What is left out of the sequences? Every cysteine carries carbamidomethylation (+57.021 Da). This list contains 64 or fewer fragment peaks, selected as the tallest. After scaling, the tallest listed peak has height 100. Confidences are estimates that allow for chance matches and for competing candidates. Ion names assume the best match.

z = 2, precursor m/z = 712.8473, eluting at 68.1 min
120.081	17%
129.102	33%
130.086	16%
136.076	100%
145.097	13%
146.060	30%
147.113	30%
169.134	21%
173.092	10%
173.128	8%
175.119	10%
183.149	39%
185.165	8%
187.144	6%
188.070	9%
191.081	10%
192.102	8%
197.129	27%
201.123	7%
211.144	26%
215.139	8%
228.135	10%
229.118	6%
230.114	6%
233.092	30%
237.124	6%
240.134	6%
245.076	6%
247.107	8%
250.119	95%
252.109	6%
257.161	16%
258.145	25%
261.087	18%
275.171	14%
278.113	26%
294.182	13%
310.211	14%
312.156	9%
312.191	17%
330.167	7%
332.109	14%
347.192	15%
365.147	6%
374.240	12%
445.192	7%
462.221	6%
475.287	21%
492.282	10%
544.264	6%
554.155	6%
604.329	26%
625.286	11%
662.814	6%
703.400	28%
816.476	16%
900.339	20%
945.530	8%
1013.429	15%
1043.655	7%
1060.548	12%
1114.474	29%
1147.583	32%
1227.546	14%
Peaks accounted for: immonium Y at 136.076, a(2) at 250.119, y(1)-H2O at 129.102, y(10) at 1147.583, y(1) at 147.113, y(6) at 703.400, y(5) at 604.329, b(2) at 278.113, y(2)-NH3 at 258.145, y(4) at 475.287, b(2)-NH3 at 261.087, y(1)-NH3 at 130.086, y(2)-H2O at 257.161, y(7) at 816.476, SDE internal at 332.109, y(2) at 275.171, y(3) at 374.240, y(9) at 1060.548, VQ internal at 228.135, VET-H2O internal at 312.156, TV-CO internal at 173.128, y(8) at 945.530, VET internal at 330.167, SDEI internal at 445.192, TV internal at 201.123, b(3) at 365.147, VE internal at 229.118, DE internal at 245.076
Leading candidate: NYSDEIVETVQK [secure]
Mods: none | Calculated mass: 1423.6831 Da | Bonds covered: 10 of 11 | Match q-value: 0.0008 | Precursor neutral mass: 1423.680 Da | Residues whose order the peaks leave open: N1-Y2

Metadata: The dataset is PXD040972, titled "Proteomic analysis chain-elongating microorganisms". Conditions of this sample: organism: Clostridium kluyveri-dominated enrichment culture; material: cell pellet; medium: mineral medium. Enzyme used for proteolysis: trypsin. Acquisition: HCD on Q Exactive.